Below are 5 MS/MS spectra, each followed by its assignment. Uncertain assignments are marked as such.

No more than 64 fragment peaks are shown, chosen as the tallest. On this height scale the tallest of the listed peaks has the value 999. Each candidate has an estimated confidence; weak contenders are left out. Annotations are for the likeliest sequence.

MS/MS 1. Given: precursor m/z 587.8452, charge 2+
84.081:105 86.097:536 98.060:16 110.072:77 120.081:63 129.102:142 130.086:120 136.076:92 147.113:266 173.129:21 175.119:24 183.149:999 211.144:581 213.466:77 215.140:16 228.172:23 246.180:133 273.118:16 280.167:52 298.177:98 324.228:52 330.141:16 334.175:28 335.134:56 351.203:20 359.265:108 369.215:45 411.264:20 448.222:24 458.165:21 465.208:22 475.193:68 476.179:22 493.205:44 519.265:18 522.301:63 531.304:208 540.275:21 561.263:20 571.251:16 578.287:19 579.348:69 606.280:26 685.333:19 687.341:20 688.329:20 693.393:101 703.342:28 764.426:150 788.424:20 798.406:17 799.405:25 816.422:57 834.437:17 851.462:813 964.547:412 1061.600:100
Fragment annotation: y1+ +K 147.113, y2+ +V 246.180, y3+ +L 359.265, y5+ +GY 579.348, y6+ +N 693.393, y7+ +A 764.426, y8+ +S 851.462, y9+ +L 964.547, y10+ +P 1061.600, y10++ 531.304, b2+ +LP 211.144, b3+ +L 324.228, b4+ +S 411.264, b8+ 816.422, y1-H2O+ 129.102, y1-NH3+ 130.086, y2-H2O+ 228.172, y8-NH3+ 834.437, y10-H2O++ 522.301, b8-H2O+ 798.406, b8-NH3+ 799.405, a2+ 183.149, a8+ 788.424, int. SAN 273.118, int. PLS-H2O 280.167, int. PLS 298.177, int. SANG 330.141, int. GYL 334.175, int. NGY 335.134, int. PLSA 369.215, int. NGYL 448.222, int. PLSANG 540.275, imm(K-NH3) 84.081, imm(L/I) 86.097, imm(Y) 136.076
Possible identities:
1. LPLSANGYLVK - 75%
2. something else - 25%

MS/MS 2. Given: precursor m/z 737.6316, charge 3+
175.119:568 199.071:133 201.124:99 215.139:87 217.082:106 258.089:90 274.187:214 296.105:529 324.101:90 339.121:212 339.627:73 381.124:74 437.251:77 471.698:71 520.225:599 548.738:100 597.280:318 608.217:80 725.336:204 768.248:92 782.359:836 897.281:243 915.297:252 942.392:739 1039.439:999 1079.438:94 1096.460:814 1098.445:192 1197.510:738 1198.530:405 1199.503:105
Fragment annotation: y1+ +R 175.119, y2+ +V 274.187, y3+ +Y 437.251, y4+ +C(cam) 597.280, y5+ +Q 725.336, y6+ +G 782.359, y7+ +C(cam) 942.392, y7++ 471.698, y8+ +P 1039.439, y8++ 520.225, y9+ +G 1096.460, y9++ 548.738, y10+ +T 1197.510, b2+ +C(cam)Y 324.101, b3+ +G 381.124, b8+ 915.297, y9-NH3+ 1079.438, b7-H2O+ 768.248, b8-H2O+ 897.281, a2+ 296.105, int. SE-H2O 199.071, int. VT 201.124, int. SE 217.082, int. PC(cam) 258.089
Possible identities:
1. C(cam)YGTGC(cam)SEVTGPC(cam)GQC(cam)YVR - 75%
2. something else - 25%

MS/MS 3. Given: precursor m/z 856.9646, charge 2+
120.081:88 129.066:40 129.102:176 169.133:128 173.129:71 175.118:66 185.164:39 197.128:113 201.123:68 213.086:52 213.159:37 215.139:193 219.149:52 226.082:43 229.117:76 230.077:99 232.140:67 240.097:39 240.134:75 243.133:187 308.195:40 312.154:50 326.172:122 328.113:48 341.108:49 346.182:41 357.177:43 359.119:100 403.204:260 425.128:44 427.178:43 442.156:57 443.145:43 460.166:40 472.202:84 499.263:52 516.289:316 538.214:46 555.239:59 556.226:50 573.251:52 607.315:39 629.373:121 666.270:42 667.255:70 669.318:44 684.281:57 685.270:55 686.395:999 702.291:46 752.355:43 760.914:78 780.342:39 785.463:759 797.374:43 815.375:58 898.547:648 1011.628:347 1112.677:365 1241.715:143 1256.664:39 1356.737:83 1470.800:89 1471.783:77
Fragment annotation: y1+ +R 175.118, y2+ +G 232.140, y3+ +N 346.182, y4+ +G 403.204, y5+ +L 516.289, y6+ +I 629.373, y7+ +G 686.395, y8+ +V 785.463, y9+ +L 898.547, y10+ +L 1011.628, y11+ +T 1112.677, y12+ +E 1241.715, y13+ +D 1356.737, y14+ +N 1470.800, b2+ +LE 243.133, b3+ +N 357.177, b4+ +D 472.202, b6+ +ET 702.291, b7+ +L 815.375, y5-NH3+ 499.263, b6-H2O+ 684.281, b6-NH3+ 685.270, b7-H2O+ 797.374, a2+ 215.139, int. LV-CO 185.164, int. LV 213.159, int. ND 230.077, int. END-H2O 341.108, int. END 359.119, int. NDET 460.166
Possible identities:
1. LENDETLLVGILGNGR - 75%
2. something else - 25%

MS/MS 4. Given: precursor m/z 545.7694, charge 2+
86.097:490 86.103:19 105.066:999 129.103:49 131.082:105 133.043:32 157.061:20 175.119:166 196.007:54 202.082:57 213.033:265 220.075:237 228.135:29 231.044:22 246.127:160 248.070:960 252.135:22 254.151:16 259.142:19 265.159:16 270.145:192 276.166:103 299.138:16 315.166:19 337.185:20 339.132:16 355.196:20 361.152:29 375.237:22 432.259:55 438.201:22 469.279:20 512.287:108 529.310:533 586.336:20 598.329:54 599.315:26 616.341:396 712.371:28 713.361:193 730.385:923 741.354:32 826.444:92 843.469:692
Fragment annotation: y1+ +R 175.119, y2+ +T 276.166, y3+ +V 375.237, y4+ +G 432.259, y5+ +P 529.310, y5++ 265.159, y6+ +S 616.341, y7+ +N 730.385, y8+ +I 843.469, b2+ +SC(cam) 248.070, b3+ +I 361.152, y2-NH3+ 259.142, y5-NH3+ 512.287, y6-H2O+ 598.329, y6-NH3+ 599.315, y7-H2O+ 712.371, y7-NH3+ 713.361, y8-NH3+ 826.444, a2+ 220.075, int. NS 202.082, int. IN 228.135, int. PGV 254.151, int. INS 315.166, int. PGVT 355.196, imm(L/I) 86.097, imm(C(cam)) 133.043
Possible identities:
1. SC(cam)INSPGVTR - 75%
2. something else - 25%

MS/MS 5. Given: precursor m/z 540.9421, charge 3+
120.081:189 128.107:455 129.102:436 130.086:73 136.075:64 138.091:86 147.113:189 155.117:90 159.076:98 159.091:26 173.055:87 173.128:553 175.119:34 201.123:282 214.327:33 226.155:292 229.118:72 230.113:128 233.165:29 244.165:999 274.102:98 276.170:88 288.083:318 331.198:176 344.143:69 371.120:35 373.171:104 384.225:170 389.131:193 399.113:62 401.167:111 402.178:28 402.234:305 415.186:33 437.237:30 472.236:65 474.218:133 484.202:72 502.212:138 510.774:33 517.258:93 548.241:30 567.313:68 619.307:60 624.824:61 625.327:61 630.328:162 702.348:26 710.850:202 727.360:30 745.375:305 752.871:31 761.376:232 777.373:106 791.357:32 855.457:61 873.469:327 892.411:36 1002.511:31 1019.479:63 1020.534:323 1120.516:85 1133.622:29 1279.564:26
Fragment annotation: y1+ +K 147.113, y2+ +P 244.165, y3+ +S 331.198, y4+ +A 402.234, y5+ +D 517.258, y7+ +DI 745.375, y8+ +K 873.469, y8++ 437.237, y9+ +F 1020.534, y9++ 510.774, y10+ +L 1133.622, y10++ 567.313, y11++ +D 624.824, y13++ +GD 710.850, y14++ +T 761.376, b2+ +VT 201.123, b4+ +GD 373.171, y1-H2O+ 129.102, y1-NH3+ 130.086, y2-H2O+ 226.155, y4-H2O+ 384.225, y7-H2O+ 727.360, y8-H2O+ 855.457, a2+ 173.128, int. TG 159.076, int. GD 173.055, int. DL 229.118, int. TGD 274.102, int. FK 276.170, int. GDD 288.083, int. DDL 344.143, int. TGDD 389.131, int. GDDL 401.167, int. DIDA 415.186, int. KDID 472.236, imm(F) 120.081, y11++ iso1 625.327
Possible identities:
1. VTGDDLFKDIDASPK - 75%
2. something else - 25%

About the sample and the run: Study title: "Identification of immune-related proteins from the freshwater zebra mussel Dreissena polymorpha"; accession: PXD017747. The sample was prepared from Dreissena polymorpha. Proteolytic enzyme: trypsin. Instrument used: Q Exactive HF.